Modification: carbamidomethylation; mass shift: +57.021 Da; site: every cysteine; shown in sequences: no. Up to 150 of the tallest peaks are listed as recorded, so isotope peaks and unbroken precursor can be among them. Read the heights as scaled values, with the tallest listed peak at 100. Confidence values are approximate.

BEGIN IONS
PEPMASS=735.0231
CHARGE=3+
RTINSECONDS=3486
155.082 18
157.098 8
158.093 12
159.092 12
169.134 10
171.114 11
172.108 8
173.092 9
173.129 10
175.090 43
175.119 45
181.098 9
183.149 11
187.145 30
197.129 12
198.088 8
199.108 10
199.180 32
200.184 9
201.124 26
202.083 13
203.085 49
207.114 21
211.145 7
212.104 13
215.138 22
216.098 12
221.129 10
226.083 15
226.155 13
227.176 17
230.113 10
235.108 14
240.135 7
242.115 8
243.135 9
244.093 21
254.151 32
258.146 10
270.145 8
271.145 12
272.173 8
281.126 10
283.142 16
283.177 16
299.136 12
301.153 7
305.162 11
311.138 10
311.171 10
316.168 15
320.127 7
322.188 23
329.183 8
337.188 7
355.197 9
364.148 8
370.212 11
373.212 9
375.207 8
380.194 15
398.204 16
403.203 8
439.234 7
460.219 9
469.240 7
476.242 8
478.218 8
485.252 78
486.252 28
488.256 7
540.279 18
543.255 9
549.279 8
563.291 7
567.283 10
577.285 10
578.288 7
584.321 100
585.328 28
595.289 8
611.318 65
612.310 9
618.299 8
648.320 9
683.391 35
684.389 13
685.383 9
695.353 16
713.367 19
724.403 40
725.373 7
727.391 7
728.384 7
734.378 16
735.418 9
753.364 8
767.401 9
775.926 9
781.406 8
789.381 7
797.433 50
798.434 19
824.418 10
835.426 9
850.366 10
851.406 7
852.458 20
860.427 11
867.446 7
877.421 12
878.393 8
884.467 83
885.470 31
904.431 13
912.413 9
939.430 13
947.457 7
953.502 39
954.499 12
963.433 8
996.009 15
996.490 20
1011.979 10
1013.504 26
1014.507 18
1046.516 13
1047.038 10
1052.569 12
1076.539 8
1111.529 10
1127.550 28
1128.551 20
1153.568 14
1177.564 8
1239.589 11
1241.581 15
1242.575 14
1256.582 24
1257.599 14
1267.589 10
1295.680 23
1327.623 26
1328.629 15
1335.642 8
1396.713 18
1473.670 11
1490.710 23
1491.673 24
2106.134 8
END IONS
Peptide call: AMLSGPGVYAENESNVVYFR, 99%
Elemental formula: C98H147N25O31S; Cleavages seen: 16 of 19; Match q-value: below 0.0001; Neutral mass: 2202.047 Da
Peak labels: int(GP) = 155.082; int(GV) = 157.098; y1-NH3 = 158.093; int(LS-CO) = 173.129; a2 = 175.090; y1 = 175.119; int(LS) = 201.124; int(SN) = 202.083; b2 = 203.085; int(YA-CO) = 207.114; int(GPG) = 212.104; int(EN-CO) = 216.098; int(EN-H2O) = 226.083; int(YA) = 235.108; int(LSG-H2O) = 240.135; int(SGP) = 242.115; int(EN) = 244.093; int(PGV) = 254.151; int(LSG) = 258.146; int(YF-CO) = 283.142; int(SGPG) = 299.136; int(SNV) = 301.153; y2-NH3 = 305.162; int(YF) = 311.138; int(GPGV) = 311.171; b3 = 316.168; y2 = 322.188; int(LSGP) = 355.197; int(YAE) = 364.148; a4 = 375.207; b4 = 403.203; b5 = 460.219; y3 = 485.252; y3+i = 486.252; y4 = 584.321; y4+i = 585.328; y5 = 683.391; y5+i = 684.389; b8-H2O = 695.353; b8 = 713.367; y6 = 797.433; y6+i = 798.434; y7-NH3 = 867.446; y7 = 884.467; y7+i = 885.470; b10 = 947.457; y8-NH3 = 996.490; y8 = 1013.504; y8+i = 1014.507; y9 = 1127.550; y9+i = 1128.551; y10 = 1256.582; y11 = 1327.623; y11+i = 1328.629; y12-NH3 = 1473.670; y12 = 1490.710
Looks chimeric with: LTGTLEGHTGWVTQIATYTR, charge 3, m/z 735.72; its peaks: b2 = 215.138; b4 = 373.212; y3 = 439.234; y4 = 540.279; y5 = 611.318; y6 = 724.403; y7 = 852.458; y8 = 953.502; y9 = 1052.569; b11 = 1153.568; y11 = 1295.680

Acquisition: Protease for the digest: trypsin. Tandem mass spectra were obtained by HCD.